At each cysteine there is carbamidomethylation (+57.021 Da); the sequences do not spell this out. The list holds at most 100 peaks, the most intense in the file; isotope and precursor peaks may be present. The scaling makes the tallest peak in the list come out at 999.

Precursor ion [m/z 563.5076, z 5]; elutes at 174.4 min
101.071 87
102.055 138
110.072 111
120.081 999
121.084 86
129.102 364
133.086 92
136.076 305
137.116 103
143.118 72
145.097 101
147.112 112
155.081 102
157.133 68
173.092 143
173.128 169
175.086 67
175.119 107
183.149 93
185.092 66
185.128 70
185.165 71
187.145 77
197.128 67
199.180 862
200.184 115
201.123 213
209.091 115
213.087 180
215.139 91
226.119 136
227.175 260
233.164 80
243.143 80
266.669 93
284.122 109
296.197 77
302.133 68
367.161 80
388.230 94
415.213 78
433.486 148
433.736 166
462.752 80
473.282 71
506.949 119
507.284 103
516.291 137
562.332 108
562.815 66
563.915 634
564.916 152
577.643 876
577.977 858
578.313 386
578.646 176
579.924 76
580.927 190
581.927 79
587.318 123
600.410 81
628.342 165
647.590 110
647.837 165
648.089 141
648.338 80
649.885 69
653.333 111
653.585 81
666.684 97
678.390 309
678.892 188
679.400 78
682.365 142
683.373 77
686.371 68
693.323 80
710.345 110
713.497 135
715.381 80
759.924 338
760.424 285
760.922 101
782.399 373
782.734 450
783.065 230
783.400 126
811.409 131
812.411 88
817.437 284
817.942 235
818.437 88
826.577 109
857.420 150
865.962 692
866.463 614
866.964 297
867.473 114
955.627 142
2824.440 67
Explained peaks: 175.119: y1+, 388.230: y4+, 649.885: y12++, 678.390: y13++, 759.924: y14++, 506.949: y14+++, 817.437: y15++, 865.962: y16++, 577.643: y16+++, 782.399: y22+++, 227.175: b2+, 628.342: y6-NH3+, 199.180: a2+, 155.081: PG internal, 185.092: PD-CO internal, 213.087: PD internal, 243.143: NK internal, 367.161: PGPD internal, 102.055: imm E, 120.081: imm F, 136.076: imm Y, 121.084: imm F 13C, 200.184: a2+ 13C, 507.284: y14+++ 13C, 577.977: y16+++ 13C, 578.313: y16+++ 13C2, 578.646: y16+++ 13C3, 678.892: y13++ 13C, 760.424: y14++ 13C, 760.922: y14++ 13C2, 782.734: y22+++ 13C, 783.065: y22+++ 13C2, 783.400: y22+++ 13C3, 817.942: y15++ 13C, 818.437: y15++ 13C2, 866.463: y16++ 13C, 866.964: y16++ 13C2, 867.473: y16++ 13C3
Sequence: LINKPGPDTFPDYGDVLRAVEKAAAR (0.90)
Modified residues: none | Chemical formula: C126H201N35O38 | Calculated monoisotopic mass: 2812.4872 Da | Precursor error: +5.1 ppm | Share of listed intensity explained: 60% | Bond coverage: 9 of 25 | Precursor neutral mass: 2812.502 Da

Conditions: Sample: Homo sapiens. Experimental condition: material: prostate tissue (FFPE radical prostatectomy); extract: whole cell protein extract, SAX fractionated; method: Super-SILAC spike-in reference, Q Exactive. Enzymatic digestion was performed using trypsin. Dissociation method: HCD.